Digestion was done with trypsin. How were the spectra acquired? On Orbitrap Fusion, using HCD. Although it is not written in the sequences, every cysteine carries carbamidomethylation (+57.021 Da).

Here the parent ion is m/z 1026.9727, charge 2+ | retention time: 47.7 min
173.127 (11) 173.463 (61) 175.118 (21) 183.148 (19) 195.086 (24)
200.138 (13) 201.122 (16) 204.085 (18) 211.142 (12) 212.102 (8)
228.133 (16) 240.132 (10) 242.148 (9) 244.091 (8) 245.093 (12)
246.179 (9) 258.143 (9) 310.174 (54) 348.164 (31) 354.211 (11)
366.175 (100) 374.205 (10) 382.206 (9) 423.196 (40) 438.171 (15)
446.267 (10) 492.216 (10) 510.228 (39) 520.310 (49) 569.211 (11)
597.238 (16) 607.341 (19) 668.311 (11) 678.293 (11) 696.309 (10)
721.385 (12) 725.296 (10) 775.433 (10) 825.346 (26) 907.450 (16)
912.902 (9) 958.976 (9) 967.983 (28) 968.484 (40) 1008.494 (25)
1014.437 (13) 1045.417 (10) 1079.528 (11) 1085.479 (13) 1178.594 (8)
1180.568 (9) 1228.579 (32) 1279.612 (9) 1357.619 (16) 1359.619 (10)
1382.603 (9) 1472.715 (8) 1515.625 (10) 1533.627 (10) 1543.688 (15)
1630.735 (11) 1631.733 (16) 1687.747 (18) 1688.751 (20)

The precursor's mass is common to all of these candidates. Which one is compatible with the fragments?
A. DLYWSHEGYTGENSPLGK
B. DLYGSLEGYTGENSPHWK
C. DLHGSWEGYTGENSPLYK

The answer is DLHGSWEGYTGENSPLYK, option C. b and y ions that find a matching peak: 1 for A, 1 for B and 18 for C.

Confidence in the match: very strong
Annotated peaks: y2 (310.174), y4 (520.310), y5 (607.341), y6 (721.385), y8 (907.450), y9 (1008.494), y11 (1228.579), y12 (1357.619), y13 (1543.688), y14 (1630.735), y15 (1687.747), y16++ (912.902), b3 (366.175), b4 (423.196), b5 (510.228), b6 (696.309), b7 (825.346), b14 (1533.627), b3-H2O (348.164), b5-H2O (492.216), b6-H2O (678.293), a2 (201.122), a6 (668.311), PL-CO internal (183.148), HG internal (195.086), PL internal (211.142), EN internal (244.091), PLY internal (374.205), y14 M+1 (1631.733), y15 M+1 (1688.751)